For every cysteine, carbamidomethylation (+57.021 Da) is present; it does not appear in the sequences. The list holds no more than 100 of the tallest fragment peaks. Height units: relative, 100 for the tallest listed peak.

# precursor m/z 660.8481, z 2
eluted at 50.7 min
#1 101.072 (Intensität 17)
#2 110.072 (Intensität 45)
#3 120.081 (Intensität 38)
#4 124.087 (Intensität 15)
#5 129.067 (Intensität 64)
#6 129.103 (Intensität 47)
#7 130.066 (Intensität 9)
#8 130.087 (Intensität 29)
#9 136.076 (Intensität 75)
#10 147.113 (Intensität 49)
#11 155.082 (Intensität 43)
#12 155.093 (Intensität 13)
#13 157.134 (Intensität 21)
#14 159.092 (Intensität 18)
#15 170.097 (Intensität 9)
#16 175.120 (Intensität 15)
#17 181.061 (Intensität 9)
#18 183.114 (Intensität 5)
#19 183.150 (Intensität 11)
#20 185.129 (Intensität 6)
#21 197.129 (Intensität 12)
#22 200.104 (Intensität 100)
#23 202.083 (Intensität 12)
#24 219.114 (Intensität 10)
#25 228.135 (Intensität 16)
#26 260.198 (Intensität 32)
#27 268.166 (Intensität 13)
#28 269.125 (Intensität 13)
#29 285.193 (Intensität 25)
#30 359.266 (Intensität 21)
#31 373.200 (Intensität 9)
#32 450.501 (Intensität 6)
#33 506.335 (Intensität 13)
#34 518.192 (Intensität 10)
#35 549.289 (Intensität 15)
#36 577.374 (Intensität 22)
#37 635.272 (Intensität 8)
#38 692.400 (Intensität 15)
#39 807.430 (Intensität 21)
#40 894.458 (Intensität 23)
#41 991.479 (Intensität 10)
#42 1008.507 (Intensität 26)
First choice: AGALNSN(+0.98)DAFVLK, 0.99
PTMs: deamidation on N7 | Precursor mass error: +7.2 ppm | Intensity explained: 61% | Backbone bonds with an ion: 11 of 12 | Observed mass: 1319.682 Da | Residues whose order the peaks leave open: A1-G2
Peak annotations:
147.113  y1
260.198  y2
359.266  y3
506.335  y4
577.374  y5
692.400  y6
807.430  y7
894.458  y8
1008.507  y9
129.067  b2
200.104  b3
129.103  y1-H2O
130.087  y1-NH3
991.479  y9-NH3
101.072  a2
157.134  int(AL-CO)
185.129  int(AL)
202.083  int(NS)
219.114  int(AF)
228.135  int(LN)
120.081  imm(F)

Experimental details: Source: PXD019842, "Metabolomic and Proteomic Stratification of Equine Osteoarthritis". The analysed material came from Equus caballus. Recorded for this sample: material: synovial fluid; extract: ProteoMiner depleted. Proteins were subjected to digestion with trypsin. The mass spectrometer used for acquisition was Q Exactive.